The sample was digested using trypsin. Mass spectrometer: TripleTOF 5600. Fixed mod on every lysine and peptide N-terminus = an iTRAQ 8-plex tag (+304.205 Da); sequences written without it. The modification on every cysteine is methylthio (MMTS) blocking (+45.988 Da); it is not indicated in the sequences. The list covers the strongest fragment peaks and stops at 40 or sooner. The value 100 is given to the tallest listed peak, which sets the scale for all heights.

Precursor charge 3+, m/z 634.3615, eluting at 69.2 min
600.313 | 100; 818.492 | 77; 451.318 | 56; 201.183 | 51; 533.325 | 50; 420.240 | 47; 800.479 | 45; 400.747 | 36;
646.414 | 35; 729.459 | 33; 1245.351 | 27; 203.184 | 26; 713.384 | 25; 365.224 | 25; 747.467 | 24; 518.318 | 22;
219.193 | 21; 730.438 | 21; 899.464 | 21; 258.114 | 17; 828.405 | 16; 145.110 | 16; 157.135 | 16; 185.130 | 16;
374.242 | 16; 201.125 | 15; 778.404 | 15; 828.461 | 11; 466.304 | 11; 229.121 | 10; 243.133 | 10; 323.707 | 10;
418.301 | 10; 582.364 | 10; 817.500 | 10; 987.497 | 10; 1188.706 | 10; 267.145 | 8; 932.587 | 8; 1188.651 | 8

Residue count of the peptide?
Its length is 12 residues.

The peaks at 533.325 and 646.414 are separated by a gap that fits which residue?
The distance between the peaks is 113.089, which fits the residue mass of leucine or isoleucine (L/I), 113.084.

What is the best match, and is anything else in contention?
DILTAIAADLCK
Reliability: 99%

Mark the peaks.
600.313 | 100 y2; 818.492 | 77 b5; 451.318 | 56 y1; 201.183 | 51 n/a; 533.325 | 50 b2; 420.240 | 47 b1; 800.479 | 45 b5-18; 400.747 | 36 n/a;
646.414 | 35 b3; 729.459 | 33 n/a; 1245.351 | 27 n/a; 203.184 | 26 n/a; 713.384 | 25 n/a; 365.224 | 25 n/a; 747.467 | 24 n/a; 518.318 | 22 n/a;
219.193 | 21 n/a; 730.438 | 21 n/a; 899.464 | 21 y5; 258.114 | 17 n/a; 828.405 | 16 n/a; 145.110 | 16 n/a; 157.135 | 16 AI-28 internal; 185.130 | 16 AI internal;
374.242 | 16 n/a; 201.125 | 15 n/a; 778.404 | 15 n/a; 828.461 | 11 n/a; 466.304 | 11 n/a; 229.121 | 10 n/a; 243.133 | 10 n/a; 323.707 | 10 n/a;
418.301 | 10 n/a; 582.364 | 10 n/a; 817.500 | 10 n/a; 987.497 | 10 n/a; 1188.706 | 10 n/a; 267.145 | 8 n/a; 932.587 | 8 n/a; 1188.651 | 8 n/a